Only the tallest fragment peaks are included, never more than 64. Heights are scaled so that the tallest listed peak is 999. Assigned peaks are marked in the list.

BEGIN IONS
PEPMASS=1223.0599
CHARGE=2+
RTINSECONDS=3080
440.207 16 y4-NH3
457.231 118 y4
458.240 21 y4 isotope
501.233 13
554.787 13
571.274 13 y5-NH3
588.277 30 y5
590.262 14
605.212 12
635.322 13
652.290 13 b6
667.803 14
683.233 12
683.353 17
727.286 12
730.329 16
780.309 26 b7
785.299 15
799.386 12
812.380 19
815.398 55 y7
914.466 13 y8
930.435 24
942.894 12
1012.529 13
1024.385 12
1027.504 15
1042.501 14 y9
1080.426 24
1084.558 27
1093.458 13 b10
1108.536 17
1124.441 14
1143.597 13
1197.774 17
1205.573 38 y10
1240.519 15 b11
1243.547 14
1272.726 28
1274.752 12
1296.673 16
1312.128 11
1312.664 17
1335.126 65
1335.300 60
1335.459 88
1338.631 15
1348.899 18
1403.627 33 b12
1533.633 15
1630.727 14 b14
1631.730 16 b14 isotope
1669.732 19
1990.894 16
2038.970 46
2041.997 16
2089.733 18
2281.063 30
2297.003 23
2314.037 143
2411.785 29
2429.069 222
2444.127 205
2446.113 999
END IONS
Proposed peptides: {"AQHDEAQQNAFYQVLNMPNLN": "90%"}
Modified residues: none; Backbone bonds with an ion: 9 of 20; Protein: Immunoglobulin G-binding protein A (spa, P38507); Species: Staphylococcus aureus; Observed mass: 2444.105 Da

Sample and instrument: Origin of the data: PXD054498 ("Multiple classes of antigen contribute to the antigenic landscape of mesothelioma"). The sample derives from Homo sapiens. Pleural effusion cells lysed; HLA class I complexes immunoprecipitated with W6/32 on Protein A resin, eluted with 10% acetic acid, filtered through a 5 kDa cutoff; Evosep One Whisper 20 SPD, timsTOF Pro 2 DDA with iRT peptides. Experimental condition: material: pleural effusion cells; clinical group: epithelioid malignant pleural mesothelioma; extract: HLA class I peptides (W6/32 immunoprecipitation). These peptides were analyzed without prior protease digestion. Mass spectrometer used: Bruker Daltonics timsTOF series.